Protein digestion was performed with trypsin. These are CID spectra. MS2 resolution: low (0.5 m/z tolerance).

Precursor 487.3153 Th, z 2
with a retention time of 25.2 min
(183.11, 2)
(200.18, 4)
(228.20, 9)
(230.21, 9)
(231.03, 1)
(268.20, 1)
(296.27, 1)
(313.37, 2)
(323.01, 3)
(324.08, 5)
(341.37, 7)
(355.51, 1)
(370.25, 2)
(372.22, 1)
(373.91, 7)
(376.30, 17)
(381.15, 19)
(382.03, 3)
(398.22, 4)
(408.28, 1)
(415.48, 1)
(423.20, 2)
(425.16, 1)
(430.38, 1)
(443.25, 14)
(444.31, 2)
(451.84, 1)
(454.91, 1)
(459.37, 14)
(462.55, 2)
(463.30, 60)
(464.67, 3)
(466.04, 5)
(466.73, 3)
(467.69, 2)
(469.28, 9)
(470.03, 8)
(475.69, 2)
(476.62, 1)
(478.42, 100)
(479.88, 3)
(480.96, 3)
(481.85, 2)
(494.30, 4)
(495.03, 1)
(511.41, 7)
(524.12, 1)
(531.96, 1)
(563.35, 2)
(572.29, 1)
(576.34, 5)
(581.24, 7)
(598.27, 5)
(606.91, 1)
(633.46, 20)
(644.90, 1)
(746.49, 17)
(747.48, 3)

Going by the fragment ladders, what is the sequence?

The precursor at m/z 487.3153 with charge 2+ has a neutral mass of 972.616 Da.

y ladder (C-terminus first), start = water + proton (19.018):
y1 376.30: +357.28 = K(+229.16)
y2 463.30: +87.00 = S
y3 576.34: +113.04 = L/I
y4 633.46: +57.12 = G
y5 746.49: +113.03 = L/I
The last y ion falls 227.13 short of MH+, which corresponds to a mass that would fit A + R, or L/I + N, or Q + V

b series, reading in from the N-terminus, initial value a proton (1.007):
b2 228.20: +227.19 = a mass that would fit A + R, or L/I + N, or Q + V
b3 341.37: +113.17 = L/I
b4 398.22: +56.85 = G
b5 511.41: +113.19 = L/I
b6 598.27: +86.86 = S
Spacing between the final b ion and MH+ minus water: 357.34 = K(+229.16)

These steps get as far as (227.19 Da)LGLSK[+229.1629], leaving the gaps open. Leu and Ile weigh the same, so both are written L.

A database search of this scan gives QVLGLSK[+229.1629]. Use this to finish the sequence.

227.19 Da is QV, whose residues add up to 227.127.
The peptide's calculated mass is 972.617 Da.

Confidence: very strong, 99%
Identified fragments: 478.42: prec-H2O++, 463.30: y2, 633.46: y4, 381.15: b4-NH3, 746.49: y5, 376.30: y1, 228.20: b2, 511.41: b5, 341.37: b3, 373.91: y5++, 598.27: b6, 324.08: b3-NH3, 576.34: y3, 494.30: b5-NH3, 200.18: a2, 398.22: b4, 747.48: y5 isotope, 382.03: b4-NH3 isotope, 313.37: a3